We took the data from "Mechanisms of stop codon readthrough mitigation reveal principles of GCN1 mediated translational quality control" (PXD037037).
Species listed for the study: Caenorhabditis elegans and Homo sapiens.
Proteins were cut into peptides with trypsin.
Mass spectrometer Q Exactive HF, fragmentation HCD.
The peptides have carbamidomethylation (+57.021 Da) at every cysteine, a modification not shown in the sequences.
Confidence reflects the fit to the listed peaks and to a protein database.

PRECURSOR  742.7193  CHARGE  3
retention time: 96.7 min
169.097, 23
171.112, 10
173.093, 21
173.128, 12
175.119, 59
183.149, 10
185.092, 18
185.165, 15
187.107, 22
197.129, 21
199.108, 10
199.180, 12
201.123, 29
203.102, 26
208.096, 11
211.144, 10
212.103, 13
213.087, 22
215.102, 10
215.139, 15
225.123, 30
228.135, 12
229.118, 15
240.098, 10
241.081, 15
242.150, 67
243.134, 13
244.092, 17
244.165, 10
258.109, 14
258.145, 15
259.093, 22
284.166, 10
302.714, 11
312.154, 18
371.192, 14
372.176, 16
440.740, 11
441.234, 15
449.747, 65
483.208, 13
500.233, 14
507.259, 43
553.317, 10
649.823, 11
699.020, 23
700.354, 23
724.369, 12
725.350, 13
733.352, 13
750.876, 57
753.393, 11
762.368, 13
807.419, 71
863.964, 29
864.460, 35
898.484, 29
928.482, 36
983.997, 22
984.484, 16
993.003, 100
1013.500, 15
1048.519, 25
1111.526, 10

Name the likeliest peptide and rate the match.
1) LQEEILTTAVDDQPENVRR (prob. 99%)

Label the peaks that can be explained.
171.11 internal AV, 173.09 internal TA, 175.12 y1, 185.09 internal TT-18, 187.11 internal VD-28, 197.13 internal LT-18, 203.10 internal TT, 215.10 internal VD, 215.14 internal LT, 225.12 b2-17, 240.10 internal QE-18, 241.08 internal EE-18, 242.15 b2, 243.13 internal EI, 244.09 internal DQ, 258.11 internal QE, 259.09 internal EE, 371.19 b3, 372.18 internal EEI, 440.74 y7-18^2+, 441.23 y7-17^2+, 449.75 y7^2+, 483.21 b4-17, 500.23 b4, 507.26 y8^2+, 649.82 y11^2+, 700.35 y12^2+, 750.88 y13^2+, 753.39 y6-17, 807.42 y14^2+, 863.96 y15^2+, 864.46 y15^2+ iso1, 898.48 y7, 928.48 b8, 984.00 y17-18^2+, 984.48 y17-17^2+, 993.00 y17^2+, 1013.50 y8, 1048.52 y18-17^2+, 1111.53 y9-17